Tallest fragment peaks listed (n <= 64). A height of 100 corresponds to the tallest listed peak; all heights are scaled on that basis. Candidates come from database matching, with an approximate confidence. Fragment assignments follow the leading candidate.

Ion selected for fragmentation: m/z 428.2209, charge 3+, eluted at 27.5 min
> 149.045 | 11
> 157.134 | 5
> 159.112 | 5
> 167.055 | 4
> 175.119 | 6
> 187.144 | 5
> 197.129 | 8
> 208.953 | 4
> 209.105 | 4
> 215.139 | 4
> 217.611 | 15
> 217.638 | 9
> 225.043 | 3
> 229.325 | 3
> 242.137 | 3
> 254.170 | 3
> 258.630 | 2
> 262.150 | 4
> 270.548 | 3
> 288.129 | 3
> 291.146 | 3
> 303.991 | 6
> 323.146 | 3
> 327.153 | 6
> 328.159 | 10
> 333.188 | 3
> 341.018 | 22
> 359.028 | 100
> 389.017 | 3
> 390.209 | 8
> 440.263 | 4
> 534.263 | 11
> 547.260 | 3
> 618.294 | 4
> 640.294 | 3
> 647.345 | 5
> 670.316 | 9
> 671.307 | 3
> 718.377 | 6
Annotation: 175.119 y(1) | 262.150 y(2) | 333.188 y(3) | 390.209 y(4) | 534.263 y(6) | 647.345 y(7) | 718.377 y(8) | 258.630 y(6)-H2O^2+ | 547.260 b(5)-H2O | 618.294 b(6)-H2O | 215.139 a(2)
Sequence: ELNAHALGSGASR (confidence 99%)
Mods: none | Monoisotopic mass: 1281.6426 Da | Share of listed intensity explained: 18% | Source protein: Secretory carrier-associated membrane protein (scamp3, Q5U3I3) | Location: 112-124 | Observed mass: 1281.641 Da | Stretches of unproven order: E1-H5, G8-S9

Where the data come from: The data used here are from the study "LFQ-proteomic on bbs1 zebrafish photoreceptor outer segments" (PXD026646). The sample analysed here came from Danio rerio. Recorded for this sample: material: photoreceptor outer segments (retina); genotype: bbs1 knockout; time: adult, 5 months; extract: sucrose gradient enriched outer segments. Peptides were produced with trypsin as the protease. Fragment spectra were generated by HCD and measured on Q Exactive HF.